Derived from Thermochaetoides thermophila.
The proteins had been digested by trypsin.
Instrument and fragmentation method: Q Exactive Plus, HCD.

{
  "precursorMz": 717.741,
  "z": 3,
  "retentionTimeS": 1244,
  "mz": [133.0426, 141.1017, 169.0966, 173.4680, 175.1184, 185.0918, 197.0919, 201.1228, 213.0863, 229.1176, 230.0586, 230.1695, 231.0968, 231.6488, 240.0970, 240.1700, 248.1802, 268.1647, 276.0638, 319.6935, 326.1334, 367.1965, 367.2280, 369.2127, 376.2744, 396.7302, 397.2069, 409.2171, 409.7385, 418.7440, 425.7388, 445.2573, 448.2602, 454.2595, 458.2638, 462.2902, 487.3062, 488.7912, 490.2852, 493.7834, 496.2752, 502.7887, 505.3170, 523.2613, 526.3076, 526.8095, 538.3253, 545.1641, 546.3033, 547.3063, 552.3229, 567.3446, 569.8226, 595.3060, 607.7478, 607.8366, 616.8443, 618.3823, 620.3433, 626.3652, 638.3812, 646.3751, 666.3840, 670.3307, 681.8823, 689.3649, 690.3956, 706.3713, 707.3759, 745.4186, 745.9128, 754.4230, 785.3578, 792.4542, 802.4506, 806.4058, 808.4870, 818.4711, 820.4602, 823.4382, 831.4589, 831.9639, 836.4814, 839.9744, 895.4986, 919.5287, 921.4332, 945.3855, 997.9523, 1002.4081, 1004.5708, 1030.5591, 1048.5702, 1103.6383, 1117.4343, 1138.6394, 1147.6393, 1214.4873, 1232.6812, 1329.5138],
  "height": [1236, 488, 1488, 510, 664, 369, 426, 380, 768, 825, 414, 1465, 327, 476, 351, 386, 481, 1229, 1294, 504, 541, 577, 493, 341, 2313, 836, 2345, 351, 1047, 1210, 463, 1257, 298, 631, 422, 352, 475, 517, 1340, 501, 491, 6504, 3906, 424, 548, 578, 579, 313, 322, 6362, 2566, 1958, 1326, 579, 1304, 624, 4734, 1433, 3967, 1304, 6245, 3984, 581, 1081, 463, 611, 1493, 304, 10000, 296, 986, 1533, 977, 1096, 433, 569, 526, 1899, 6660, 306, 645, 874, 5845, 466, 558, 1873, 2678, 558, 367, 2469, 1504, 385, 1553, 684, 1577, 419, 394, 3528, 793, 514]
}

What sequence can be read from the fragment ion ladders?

Precursor at m/z 717.741 and 3+, hence neutral mass 2150.201 Da.

y ladder as read from the C-terminus, with water plus a proton (19.018) as the base:
y1 376.2744: +357.2566 = K(+229.16)
y2 505.3170: +129.0426 = E
y3 620.3433: +115.0263 = D
y4 707.3759: +87.0326 = S
y5 820.4602: +113.0843 = L/I
y6 919.5287: +99.0685 = V
y7 1048.5702: +129.0415 = E
y8 1147.6393: +99.0691 = V
Last y ion to whole peptide (MH+): 1003.57 = a stretch that the mass alone does not identify

b-ion series, N-terminus onward, starting at 1.007 (a proton):
b1 367.2280: +366.2207 = H with the terminal +229.16
b2 454.2595: +87.0315 = S
b3 567.3446: +113.0851 = L/I
b4 638.3812: +71.0366 = A
b6 836.4814: +198.1002 = maybe P + T; order not shown
b8 1004.5708: +168.0894 = maybe A + P; order not shown
b9 1103.6383: +99.0675 = V
b10 1232.6812: +129.0429 = E

Result: [+229.1629]-HSLA[198.1002][168.0894]VEVLSDEK[+229.1629], incomplete where a mass is shown. I and L are not distinguished.

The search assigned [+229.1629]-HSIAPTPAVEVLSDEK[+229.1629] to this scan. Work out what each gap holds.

PT weighs 198.100, for the gap of 198.1002.
PA weighs 168.090, for the gap of 168.0894.
The whole peptide comes to 2150.199 Da, against 2150.201 measured.

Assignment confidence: 0.99
Annotated peaks:
AP-CO internal: 141.1017
AP internal: 169.0966
SI internal: 201.1228
VE internal: 229.1176
intact tag: 230.1695
PAV internal: 268.1647
b4²⁺: 319.6935
APTP internal: 367.1965
b1: 367.2280
SIAP internal: 369.2127
y1: 376.2744
PAVE internal: 397.2069
b6-H2O²⁺: 409.7385
b6²⁺: 418.7440
b2: 454.2595
b7-H2O²⁺: 458.2638
y2-H2O: 487.3062
b8-H2O²⁺: 493.7834
PAVEV internal: 496.2752
b8²⁺: 502.7887
y2: 505.3170
b9²⁺: 552.3229
b3: 567.3446
PTPAVE internal: 595.3060
b10-H2O²⁺: 607.8366
b10²⁺: 616.8443
y3: 620.3433
b4: 638.3812
b11²⁺: 666.3840
y4-H2O: 689.3649
y4: 707.3759
y5-H2O: 802.4506
a6: 808.4870
b6-H2O: 818.4711
y5: 820.4602
b6: 836.4814
y6: 919.5287
b8: 1004.5708
y7-H2O: 1030.5591
y7: 1048.5702
b9: 1103.6383
y8: 1147.6393
b10: 1232.6812